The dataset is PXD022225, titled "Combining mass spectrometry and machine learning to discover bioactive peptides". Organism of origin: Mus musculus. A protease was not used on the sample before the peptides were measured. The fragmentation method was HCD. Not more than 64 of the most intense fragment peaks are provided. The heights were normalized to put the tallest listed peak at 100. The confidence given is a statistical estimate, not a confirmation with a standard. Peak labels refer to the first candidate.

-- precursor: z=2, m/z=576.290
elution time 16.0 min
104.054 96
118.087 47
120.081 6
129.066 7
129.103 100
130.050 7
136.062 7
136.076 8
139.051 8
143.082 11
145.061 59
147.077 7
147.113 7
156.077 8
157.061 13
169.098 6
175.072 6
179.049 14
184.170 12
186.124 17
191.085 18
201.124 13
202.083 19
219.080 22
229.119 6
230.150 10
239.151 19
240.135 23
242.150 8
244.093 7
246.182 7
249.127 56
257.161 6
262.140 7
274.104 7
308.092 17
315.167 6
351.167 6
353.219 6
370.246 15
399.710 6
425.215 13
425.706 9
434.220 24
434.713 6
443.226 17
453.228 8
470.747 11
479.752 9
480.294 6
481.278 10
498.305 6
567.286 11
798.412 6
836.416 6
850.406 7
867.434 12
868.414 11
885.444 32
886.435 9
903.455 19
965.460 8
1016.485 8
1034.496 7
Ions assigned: 118.087: y1 +V; 249.127: y2 +M; 257.161: b2 +QK; 370.246: b3 +L; 498.305: b4 +Q; 903.455: b9; 1034.496: b10 +M; 239.151: b2-H2O; 240.135: b2-NH3; 353.219: b3-NH3; 480.294: b4-H2O; 481.278: b4-NH3; 798.412: b8-H2O; 399.710: b8-H2O(2+); 885.444: b9-H2O; 886.435: b9-NH3; 443.226: b9-H2O(2+); 1016.485: b10-H2O; 567.286: p-H2O(2+); 145.061: GS internal; 147.077: SS-CO internal; 157.061: SS-H2O internal; 175.072: SS internal; 191.085: SM-CO internal; 219.080: SM internal; 242.150: LQ internal; 104.054: Imm-M
Possible identities: {"QKLQGSSSSMV": "99%"}
Bond coverage: 5 of 10
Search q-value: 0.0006
Observed mass: 1150.565 Da
Residues the ladder does not order: Q1-K2, G5-S9